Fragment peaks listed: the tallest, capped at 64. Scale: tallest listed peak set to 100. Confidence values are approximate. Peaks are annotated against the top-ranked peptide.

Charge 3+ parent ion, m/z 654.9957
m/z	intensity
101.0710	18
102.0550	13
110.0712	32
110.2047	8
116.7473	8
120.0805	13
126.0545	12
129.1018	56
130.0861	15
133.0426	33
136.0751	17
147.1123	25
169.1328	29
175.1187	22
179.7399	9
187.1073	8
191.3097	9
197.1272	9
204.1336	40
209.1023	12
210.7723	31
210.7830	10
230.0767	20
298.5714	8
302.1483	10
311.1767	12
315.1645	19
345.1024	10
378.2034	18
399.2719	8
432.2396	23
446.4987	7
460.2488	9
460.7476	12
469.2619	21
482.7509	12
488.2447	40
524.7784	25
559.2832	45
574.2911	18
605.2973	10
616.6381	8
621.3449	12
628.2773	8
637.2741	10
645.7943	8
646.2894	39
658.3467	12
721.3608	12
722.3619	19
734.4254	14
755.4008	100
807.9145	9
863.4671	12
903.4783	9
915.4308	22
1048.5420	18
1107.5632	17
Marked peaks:
175.1187 → y1
488.2447 → y4
559.2832 → y5
658.3467 → y6
755.4008 → y7
378.2034 → y7²⁺
915.4308 → y8
621.3449 → b5
311.1767 → b5²⁺
734.4254 → b6
863.4671 → b7
432.2396 → b7²⁺
460.7476 → b8²⁺
1048.5420 → b9
524.7784 → b9²⁺
903.4783 → b8-NH3
101.0710 → imm Q
102.0550 → imm E
110.0712 → imm H
133.0426 → imm C(cam)
Candidate: KGQH(+57.02)LLEGQC(+57.02)PVAPSER
Reliability: leaning
Precursor neutral mass: 1961.965 Da

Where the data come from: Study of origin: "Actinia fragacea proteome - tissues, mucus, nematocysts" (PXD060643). The analysed material came from Actinia fragacea. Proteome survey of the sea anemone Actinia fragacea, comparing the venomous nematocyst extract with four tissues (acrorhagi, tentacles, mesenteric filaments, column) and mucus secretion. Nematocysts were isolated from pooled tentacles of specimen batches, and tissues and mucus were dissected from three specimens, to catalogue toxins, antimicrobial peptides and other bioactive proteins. SDT lysis with sonication (tissues homogenised), FASP with trypsin digestion, C18 desalting; nano-LC-MS/MS on PepMap C18 column, Q Exactive HF, positive mode, data-dependent top-15 acquisition. Conditions of this sample: extract: SDT buffer protein extract, trypsin digest. enzyme=trypsin. Measured on Q Exactive HF (HCD).